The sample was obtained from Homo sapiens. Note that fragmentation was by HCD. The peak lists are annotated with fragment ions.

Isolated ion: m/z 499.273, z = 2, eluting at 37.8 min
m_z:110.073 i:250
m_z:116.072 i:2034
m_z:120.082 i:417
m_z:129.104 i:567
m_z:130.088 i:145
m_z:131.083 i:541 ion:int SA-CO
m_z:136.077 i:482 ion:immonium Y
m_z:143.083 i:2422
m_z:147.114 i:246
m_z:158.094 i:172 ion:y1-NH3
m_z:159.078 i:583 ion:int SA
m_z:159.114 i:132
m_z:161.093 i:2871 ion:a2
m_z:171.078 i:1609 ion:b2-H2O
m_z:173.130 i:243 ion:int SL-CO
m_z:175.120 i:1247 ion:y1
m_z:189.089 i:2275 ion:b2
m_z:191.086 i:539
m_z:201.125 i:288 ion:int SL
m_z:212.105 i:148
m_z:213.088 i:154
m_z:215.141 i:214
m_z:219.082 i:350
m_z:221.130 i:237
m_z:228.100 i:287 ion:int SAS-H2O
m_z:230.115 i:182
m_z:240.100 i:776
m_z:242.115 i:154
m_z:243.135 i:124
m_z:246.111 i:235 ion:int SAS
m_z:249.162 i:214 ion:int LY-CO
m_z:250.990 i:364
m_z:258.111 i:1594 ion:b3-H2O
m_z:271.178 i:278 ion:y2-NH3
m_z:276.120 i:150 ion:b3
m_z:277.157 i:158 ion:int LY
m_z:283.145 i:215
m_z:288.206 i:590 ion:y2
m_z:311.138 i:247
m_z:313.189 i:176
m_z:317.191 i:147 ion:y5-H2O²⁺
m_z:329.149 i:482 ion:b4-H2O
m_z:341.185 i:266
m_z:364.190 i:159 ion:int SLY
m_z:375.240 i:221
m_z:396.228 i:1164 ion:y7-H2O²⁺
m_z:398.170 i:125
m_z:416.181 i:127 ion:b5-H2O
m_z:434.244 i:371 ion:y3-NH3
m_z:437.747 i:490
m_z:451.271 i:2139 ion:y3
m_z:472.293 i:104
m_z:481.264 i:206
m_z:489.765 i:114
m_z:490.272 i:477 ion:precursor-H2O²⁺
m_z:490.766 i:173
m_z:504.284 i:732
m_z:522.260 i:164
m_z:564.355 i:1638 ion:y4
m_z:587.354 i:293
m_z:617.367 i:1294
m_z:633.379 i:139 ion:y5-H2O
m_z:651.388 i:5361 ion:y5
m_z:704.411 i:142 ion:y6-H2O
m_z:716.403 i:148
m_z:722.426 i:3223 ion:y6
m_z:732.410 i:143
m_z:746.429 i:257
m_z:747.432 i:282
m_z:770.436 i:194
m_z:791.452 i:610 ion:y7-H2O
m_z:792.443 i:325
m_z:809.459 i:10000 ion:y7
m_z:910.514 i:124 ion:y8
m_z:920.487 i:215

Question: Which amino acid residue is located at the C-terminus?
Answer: R (arginine).

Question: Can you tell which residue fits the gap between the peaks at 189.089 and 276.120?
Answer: The spacing comes out at 87.031. That corresponds to serine (S), residue mass 87.032.

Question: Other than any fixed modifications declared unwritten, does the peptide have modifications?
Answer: Negative.

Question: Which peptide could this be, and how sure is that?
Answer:
* STSASLYIR (0.99)

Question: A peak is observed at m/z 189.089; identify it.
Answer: The peak at m/z 189.089 belongs to b2, i.e. the first 2 residues (ST), charge 1+.

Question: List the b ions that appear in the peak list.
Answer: b2 and b3.

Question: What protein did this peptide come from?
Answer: Branched-chain-amino-acid aminotransferase, cytosolic (BCAT1, P54687), residues 155 to 163.